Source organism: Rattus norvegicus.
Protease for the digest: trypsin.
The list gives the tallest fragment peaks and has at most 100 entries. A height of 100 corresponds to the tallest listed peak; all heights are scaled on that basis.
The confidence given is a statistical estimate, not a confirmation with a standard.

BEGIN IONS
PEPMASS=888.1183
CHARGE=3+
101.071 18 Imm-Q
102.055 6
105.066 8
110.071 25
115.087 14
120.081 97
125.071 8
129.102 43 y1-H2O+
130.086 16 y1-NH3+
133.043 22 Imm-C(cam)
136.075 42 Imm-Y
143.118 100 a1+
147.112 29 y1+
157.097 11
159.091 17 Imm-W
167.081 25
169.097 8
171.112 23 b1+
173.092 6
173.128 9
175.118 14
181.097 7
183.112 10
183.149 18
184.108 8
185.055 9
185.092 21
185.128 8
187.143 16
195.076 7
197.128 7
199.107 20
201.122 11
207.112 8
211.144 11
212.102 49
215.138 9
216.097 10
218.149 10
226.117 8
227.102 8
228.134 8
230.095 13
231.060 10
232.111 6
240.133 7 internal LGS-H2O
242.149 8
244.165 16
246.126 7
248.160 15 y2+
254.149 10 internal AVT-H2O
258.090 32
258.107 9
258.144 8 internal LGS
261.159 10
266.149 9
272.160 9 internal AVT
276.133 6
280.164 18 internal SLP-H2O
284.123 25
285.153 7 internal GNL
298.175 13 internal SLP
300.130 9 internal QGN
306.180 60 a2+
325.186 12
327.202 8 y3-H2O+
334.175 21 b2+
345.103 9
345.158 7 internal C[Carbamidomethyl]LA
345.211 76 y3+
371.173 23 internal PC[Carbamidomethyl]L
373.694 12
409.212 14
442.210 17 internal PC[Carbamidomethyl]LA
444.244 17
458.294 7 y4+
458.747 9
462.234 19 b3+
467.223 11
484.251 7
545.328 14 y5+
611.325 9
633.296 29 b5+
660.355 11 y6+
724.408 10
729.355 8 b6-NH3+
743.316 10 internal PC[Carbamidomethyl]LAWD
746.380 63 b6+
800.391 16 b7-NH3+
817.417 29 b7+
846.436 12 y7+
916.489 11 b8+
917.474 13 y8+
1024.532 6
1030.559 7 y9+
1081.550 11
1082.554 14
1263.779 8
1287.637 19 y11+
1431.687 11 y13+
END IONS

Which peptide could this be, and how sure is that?
[Carbamidomethyl]-LYQGNLAVTTLGSPC[Carbamidomethyl]LAWDSLPTK
Certainty: strong
Could also be: -

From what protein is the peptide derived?
Prothrombin (F2, P18292), residues 222 to 245.